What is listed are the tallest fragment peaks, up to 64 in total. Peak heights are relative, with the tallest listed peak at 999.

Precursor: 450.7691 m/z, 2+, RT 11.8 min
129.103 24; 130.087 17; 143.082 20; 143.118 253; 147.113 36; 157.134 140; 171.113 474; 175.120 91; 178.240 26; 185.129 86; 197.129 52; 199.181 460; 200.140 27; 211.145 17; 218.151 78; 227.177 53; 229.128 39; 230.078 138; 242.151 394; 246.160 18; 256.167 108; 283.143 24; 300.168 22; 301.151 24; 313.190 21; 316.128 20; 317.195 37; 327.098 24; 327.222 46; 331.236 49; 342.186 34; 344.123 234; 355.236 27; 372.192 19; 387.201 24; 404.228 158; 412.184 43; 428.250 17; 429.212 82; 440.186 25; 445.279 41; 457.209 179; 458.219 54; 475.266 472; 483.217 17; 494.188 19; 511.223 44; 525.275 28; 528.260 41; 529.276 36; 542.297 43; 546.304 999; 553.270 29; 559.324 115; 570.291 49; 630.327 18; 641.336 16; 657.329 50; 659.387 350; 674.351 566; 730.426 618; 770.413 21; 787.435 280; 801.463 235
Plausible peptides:
1. VAALAASAAR (secure)
Precursor mass error: +5.3 ppm; Matched intensity: 59%; Bonds covered: 9 of 9; Neutral mass: 899.524 Da
Peak assignments: 546.304 -> y6 | 730.426 -> y8 | 171.113 -> b2 | 475.266 -> y5 | 242.151 -> b3 | 659.387 -> y7 | 143.118 -> a2 | 801.463 -> y9 | 404.228 -> y4 | 157.134 -> internal-AL-CO | 256.167 -> internal-AAL | 175.120 -> y1 | 185.129 -> internal-AL | 229.128 -> y2-NH3 | 317.195 -> y3 | 529.276 -> y6-NH3 | 355.236 -> b4 | 387.201 -> y4-NH3 | 301.151 -> internal-AASA | 300.168 -> y3-NH3 | 143.082 -> internal-AA | 246.160 -> y2

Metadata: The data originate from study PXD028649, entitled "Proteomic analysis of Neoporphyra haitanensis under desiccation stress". Taxon: Pyropia haitanensis. The study asks how the intertidal red alga Neoporphyra haitanensis responds at the protein level to desiccation and rehydration cycling. Thalli were air-dried to set relative water contents and then rehydrated. These runs compare fully hydrated thalli with thalli dried to 5% relative water content, using label-free proteomics. The sample: material: thalli; treatment: hydrated (control). Digestion enzyme: trypsin. Fragmentation: HCD; instrument: Orbitrap Fusion Lumos.